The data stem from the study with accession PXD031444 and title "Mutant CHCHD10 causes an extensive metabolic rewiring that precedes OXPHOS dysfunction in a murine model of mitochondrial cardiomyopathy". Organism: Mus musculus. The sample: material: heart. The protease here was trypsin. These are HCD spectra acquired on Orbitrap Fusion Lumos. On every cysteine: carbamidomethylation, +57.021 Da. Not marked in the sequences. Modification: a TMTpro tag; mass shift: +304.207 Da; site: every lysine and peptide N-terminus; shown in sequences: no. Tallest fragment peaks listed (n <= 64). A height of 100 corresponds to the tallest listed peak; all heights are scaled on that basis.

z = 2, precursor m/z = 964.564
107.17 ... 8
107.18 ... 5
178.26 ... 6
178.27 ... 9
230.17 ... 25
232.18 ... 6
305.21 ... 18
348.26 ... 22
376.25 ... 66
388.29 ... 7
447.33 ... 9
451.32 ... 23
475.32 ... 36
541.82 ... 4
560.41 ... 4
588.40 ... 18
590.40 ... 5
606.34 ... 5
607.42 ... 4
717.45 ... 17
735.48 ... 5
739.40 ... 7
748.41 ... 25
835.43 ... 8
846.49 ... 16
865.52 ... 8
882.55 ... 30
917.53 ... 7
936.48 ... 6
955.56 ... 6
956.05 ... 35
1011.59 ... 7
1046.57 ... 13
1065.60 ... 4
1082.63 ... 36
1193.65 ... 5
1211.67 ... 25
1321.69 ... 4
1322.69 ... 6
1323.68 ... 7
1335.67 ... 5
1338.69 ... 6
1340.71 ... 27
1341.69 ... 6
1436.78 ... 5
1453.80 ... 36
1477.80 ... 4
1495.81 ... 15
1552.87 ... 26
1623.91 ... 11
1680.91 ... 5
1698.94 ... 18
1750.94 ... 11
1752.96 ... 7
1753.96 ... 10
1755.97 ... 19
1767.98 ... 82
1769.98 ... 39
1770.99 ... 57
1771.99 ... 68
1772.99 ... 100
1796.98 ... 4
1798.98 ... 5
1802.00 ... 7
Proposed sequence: AVLEEAEFQRK
Posterior probability: 99%
Could also be: n/a
Modifications: only the fixed ones | Share of listed intensity explained: 48% | Backbone bonds with an ion: 10 of 10 | Protein match: Myomesin 2 (Myom2, Q14BI5) | Protein positions: 1112-1122 | Species: Mus musculus
Peaks accounted for:
m/z 305.21: cleaved tag
m/z 348.26: a1
m/z 376.25: b1
m/z 447.33: a2
m/z 451.32: y1
m/z 475.32: b2
m/z 541.82: y6++
m/z 560.41: a3
m/z 588.40: b3
m/z 590.40: y2-NH3
m/z 606.34: y7++
m/z 607.42: y2
m/z 717.45: b4
m/z 735.48: y3
m/z 739.40: b10++
m/z 846.49: b5
m/z 865.52: y4-NH3
m/z 882.55: y4
m/z 917.53: b6
m/z 955.56: prec-H2O++
m/z 956.05: prec-NH3++
m/z 1011.59: y5
m/z 1046.57: b7
m/z 1065.60: y6-NH3
m/z 1082.63: y6
m/z 1211.67: y7
m/z 1321.69: b9
m/z 1322.69: b9 isotope
m/z 1323.68: y8-NH3
m/z 1340.71: y8
m/z 1436.78: y9-NH3
m/z 1453.80: y9
m/z 1477.80: b10
m/z 1552.87: y10